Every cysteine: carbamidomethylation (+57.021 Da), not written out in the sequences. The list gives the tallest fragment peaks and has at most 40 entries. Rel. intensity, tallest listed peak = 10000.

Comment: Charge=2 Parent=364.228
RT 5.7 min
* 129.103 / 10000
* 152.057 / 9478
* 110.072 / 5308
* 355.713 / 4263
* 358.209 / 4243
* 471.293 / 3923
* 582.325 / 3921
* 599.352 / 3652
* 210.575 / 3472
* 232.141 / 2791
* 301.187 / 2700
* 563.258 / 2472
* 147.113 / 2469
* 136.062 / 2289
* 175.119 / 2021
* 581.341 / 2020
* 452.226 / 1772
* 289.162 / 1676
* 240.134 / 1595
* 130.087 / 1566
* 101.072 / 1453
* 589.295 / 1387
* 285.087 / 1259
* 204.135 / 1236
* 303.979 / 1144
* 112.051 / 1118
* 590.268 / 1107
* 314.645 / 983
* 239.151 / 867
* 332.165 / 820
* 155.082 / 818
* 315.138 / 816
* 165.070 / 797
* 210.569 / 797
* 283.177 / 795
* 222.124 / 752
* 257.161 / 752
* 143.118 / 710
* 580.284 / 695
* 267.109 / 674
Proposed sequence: KQLGPGK
Conf.: almost certain
Competing matches: none close
Monoisotopic mass: 726.4388 Da; Share of listed intensity explained: 50%; Protein: Excitatory amino acid transporter 2 (Slc1a2, P43006); Residues: 151-157; Protein's organism: Mus musculus; Neutral mass: 726.441 Da; Order taken from the database: none
Peaks accounted for:
* 129.103 / 10000 "y1-18"
* 152.057 / 9478 "unassigned"
* 110.072 / 5308 "unassigned"
* 355.713 / 4263 "precursor-17^2+"
* 358.209 / 4243 "y4"
* 471.293 / 3923 "y5"
* 582.325 / 3921 "y6-17"
* 599.352 / 3652 "y6"
* 210.575 / 3472 "unassigned"
* 232.141 / 2791 "unassigned"
* 301.187 / 2700 "y3"
* 563.258 / 2472 "unassigned"
* 147.113 / 2469 "y1"
* 136.062 / 2289 "unassigned"
* 175.119 / 2021 "unassigned"
* 581.341 / 2020 "b6"
* 452.226 / 1772 "unassigned"
* 289.162 / 1676 "unassigned"
* 240.134 / 1595 "b2-17"
* 130.087 / 1566 "y1-17"
* 101.072 / 1453 "immonium Q"
* 589.295 / 1387 "unassigned"
* 285.087 / 1259 "unassigned"
* 204.135 / 1236 "y2"
* 303.979 / 1144 "unassigned"
* 112.051 / 1118 "unassigned"
* 590.268 / 1107 "unassigned"
* 314.645 / 983 "unassigned"
* 239.151 / 867 "b2-18"
* 332.165 / 820 "unassigned"
* 155.082 / 818 "unassigned"
* 315.138 / 816 "unassigned"
* 165.070 / 797 "unassigned"
* 210.569 / 797 "unassigned"
* 283.177 / 795 "y3-18"
* 222.124 / 752 "unassigned"
* 257.161 / 752 "b2"
* 143.118 / 710 "unassigned"
* 580.284 / 695 "unassigned"
* 267.109 / 674 "unassigned"

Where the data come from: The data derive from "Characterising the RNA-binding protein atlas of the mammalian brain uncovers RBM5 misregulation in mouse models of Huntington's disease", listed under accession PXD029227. The sample analysed here came from Mus musculus. Sample conditions: material: brain hemisphere dissociated cells; genotype: wild type (R6/2 littermate); treatment: UV cross-linked (254 nm); extract: oligo(dT) pull-down of RNA-bound peptides; method: Q Exactive HF, C18 nanoLC, DDA. For digestion, trypsin was used. The technique used to fragment the peptides was HCD.